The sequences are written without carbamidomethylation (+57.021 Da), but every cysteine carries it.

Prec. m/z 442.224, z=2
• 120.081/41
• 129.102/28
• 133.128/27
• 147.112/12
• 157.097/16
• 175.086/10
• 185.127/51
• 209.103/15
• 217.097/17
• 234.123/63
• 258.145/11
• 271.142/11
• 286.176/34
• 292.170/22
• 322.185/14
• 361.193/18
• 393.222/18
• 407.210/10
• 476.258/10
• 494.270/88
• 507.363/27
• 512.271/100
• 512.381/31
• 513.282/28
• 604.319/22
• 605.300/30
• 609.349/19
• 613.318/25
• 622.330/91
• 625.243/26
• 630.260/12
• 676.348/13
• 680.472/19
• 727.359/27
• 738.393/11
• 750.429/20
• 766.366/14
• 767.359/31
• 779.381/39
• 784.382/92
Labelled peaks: 622.330 (y5), 494.270 (y4), 234.123 (a2), 185.127 (y1), 120.081 (F immonium), 605.300 (y5-NH3), 604.319 (y5-H2O), 393.222 (y3), 322.185 (y2), 476.258 (y4-H2O)
Sequence: NFQTAHR(+10) - firm
PTMs: a heavy SILAC label on R7
Molecular formula: C31[13C]6H56N10[15N]4O11
Calculated monoisotopic mass: 882.4336 Da
Explained intensity: 36%
Backbone bonds with an ion: 5 of 6
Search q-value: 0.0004
From protein: PC4 and SFRS1-interacting protein (PSIP1, O75475)
Protein positions: 293-299
Neutral mass: 882.433 Da

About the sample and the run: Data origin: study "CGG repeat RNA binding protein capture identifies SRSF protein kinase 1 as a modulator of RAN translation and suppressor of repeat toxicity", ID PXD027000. The sample derives from Homo sapiens. Triplex SILAC HEK293T, PP7-tagged RNA baits captured with PCP-3xFLAG on M2 FLAG beads; on-bead DTT reduction and trypsin digestion; 50 cm PepMap C18 nano-LC, 180 min gradient; Orbitrap Fusion. Sample details: strain: HEK293T; material: cells; extract: FLAG pull-down of PP7-tagged RNA. The digestion used trypsin. The instrument was Orbitrap Fusion, and the fragmentation method was HCD.